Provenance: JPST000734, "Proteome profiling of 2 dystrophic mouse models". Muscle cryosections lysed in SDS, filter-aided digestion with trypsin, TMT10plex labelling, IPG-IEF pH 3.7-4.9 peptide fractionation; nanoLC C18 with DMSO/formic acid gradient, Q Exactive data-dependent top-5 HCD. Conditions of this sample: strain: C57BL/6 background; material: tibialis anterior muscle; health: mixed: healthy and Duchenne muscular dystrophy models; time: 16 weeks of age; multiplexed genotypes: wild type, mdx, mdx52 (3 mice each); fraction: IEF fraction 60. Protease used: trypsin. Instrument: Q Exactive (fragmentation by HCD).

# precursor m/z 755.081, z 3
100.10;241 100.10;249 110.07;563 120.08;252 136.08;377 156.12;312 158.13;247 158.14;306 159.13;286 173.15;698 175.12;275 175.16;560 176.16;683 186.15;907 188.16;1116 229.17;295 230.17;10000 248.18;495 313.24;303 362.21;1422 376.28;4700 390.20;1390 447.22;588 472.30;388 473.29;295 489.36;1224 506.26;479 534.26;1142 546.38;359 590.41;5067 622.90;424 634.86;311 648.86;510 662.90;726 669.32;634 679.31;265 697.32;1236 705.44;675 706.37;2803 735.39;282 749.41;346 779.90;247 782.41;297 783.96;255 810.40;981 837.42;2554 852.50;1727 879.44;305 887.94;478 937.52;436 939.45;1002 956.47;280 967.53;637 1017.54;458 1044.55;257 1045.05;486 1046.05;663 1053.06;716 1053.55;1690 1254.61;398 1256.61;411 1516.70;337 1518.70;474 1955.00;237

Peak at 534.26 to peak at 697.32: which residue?
Spacing 163.06 -> tyrosine (Y), residue mass 163.06.

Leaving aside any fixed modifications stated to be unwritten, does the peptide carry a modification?
Yes: a TMT 6/10/11-plex tag on the N-terminus, carbamidomethylation on C1, a TMT 6/10/11-plex tag on K7 and a TMT 6/10/11-plex tag on K13.

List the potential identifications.
1. (+229.16)-C(+57.02)GSYLEK(+229.16)DFDTLK(+229.16): near certain, 99%

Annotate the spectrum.
376.28 -> y1 | 489.36 -> y2 | 590.41 -> y3 | 705.44 -> y4 | 852.50 -> y5 | 967.53 -> y6 | 662.90 -> y7(2+) | 783.96 -> y9(2+) | 937.52 -> y12(2+) | 390.20 -> b1 | 447.22 -> b2 | 534.26 -> b3 | 697.32 -> b4 | 810.40 -> b5 | 939.45 -> b6 | 648.86 -> b7(2+) | 706.37 -> b8(2+) | 779.90 -> b9(2+) | 837.42 -> b10(2+) | 887.94 -> b11(2+) | 679.31 -> b4-H2O | 879.44 -> b11-NH3(2+) | 362.21 -> a1 | 506.26 -> a3 | 669.32 -> a4 | 782.41 -> a5 | 749.41 -> p-NH3(3+) | 473.29 -> internal K(+229.16)D | 735.39 -> internal K(+229.16)DFD | 120.08 -> imm F | 136.08 -> imm Y | 230.17 -> tag ion

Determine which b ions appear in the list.
b1, b2, b3, b4, b5, b6, b7, b8, b9, b10 and b11.

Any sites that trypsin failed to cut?
Missed cleavage count: 1; located after K7.

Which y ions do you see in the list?
y1, y2, y3, y4, y5, y6, y7, y9 and y12.

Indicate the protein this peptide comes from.
Dysferlin (Dysf, Q9ESD7), residues 1501 to 1513.